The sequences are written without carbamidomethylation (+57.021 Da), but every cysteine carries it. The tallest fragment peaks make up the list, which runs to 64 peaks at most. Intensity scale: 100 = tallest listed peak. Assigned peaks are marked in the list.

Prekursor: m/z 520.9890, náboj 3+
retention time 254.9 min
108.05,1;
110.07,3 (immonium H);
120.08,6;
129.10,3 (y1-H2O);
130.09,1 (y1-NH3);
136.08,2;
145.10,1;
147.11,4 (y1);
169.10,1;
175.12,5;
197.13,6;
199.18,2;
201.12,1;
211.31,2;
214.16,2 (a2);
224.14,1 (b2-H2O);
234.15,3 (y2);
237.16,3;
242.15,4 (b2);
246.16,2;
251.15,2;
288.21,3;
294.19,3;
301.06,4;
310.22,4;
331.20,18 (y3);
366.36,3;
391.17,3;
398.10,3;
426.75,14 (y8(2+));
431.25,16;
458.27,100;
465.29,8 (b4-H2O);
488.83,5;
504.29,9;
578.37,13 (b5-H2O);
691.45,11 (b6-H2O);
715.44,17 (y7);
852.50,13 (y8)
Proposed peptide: QLLQLLHGLITPSK (probable, 90%)
Formula: C72H125N19O19 | Theoretical neutral mass: 1559.9399 Da | Error: +3.4 ppm | Cleavages seen: 6 of 13 | Source protein: SPX domain-containing protein (BN1205_105540, B6KW32) | Protein positions: 578-591 | Taxon: Toxoplasma gondii | Residues whose order the peaks leave open: Q1-L2, L3-L6, G8-T11

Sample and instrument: Organisms in this study: Homo sapiens and Toxoplasma gondii RH. Sample details: strain: RH AP2XII-1 mAID / AP2XI-2 mAID; material: infected human foreskin fibroblast cells; genotype: AP2XII-1 and AP2XI-2 conditional double knockdown (auxin-inducible degron); treatment: indole-3-acetic acid (AP2 depletion); time: 48 h; medium: DMEM with 10% fetal bovine serum. The proteins had been digested by trypsin. Instrument | Q Exactive HF.